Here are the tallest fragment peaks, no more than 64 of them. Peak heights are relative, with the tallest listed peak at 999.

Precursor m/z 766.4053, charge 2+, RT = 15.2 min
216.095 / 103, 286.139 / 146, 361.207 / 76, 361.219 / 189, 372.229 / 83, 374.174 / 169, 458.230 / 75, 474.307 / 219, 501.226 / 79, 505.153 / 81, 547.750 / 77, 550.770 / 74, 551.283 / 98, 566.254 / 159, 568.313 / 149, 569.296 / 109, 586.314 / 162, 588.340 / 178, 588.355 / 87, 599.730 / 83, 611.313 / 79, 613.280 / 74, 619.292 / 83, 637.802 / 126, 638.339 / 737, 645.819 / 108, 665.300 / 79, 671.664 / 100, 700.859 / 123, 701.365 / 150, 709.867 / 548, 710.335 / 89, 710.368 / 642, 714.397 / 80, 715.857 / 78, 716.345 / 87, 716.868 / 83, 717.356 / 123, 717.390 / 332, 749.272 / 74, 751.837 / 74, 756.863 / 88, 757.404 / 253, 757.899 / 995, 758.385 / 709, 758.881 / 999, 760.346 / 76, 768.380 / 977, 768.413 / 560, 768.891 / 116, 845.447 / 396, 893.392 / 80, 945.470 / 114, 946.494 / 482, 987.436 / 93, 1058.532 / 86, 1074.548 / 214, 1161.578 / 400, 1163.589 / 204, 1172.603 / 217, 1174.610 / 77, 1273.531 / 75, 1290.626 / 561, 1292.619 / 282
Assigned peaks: y3 = 361.219, y4 = 474.307, y5 = 588.340, y6 = 717.390, y7 = 845.447, y8 = 946.494, y9 = 1074.548, y10 = 1161.578, y11 = 1290.626, y11^2 = 645.819, y12^2 = 709.867, b5 = 586.314, b9 = 1058.532, y12-18^2 = 700.859, y12-17^2 = 701.365, b5-18 = 568.313, b5-17 = 569.296, precursor-18^2 = 757.404, precursor-17^2 = 757.899, y12^2 isotope = 710.368
Suggested sequence: IKESQTQENISVR 99%
Modified residues: none
Chemical formula: C63H110N20O24
Theoretical neutral mass: 1530.8002 Da
Error: -2.7 ppm
Explained intensity: 44%
Backbone bonds with an ion: 10 of 12
Neutral mass: 1530.796 Da

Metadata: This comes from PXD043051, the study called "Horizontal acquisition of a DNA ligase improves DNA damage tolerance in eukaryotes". Species sampled: Adineta vaga. Sample conditions: material: whole animal soluble protein extract. Proteins were digested with trypsin. The instrument in this experiment was timsTOF Pro.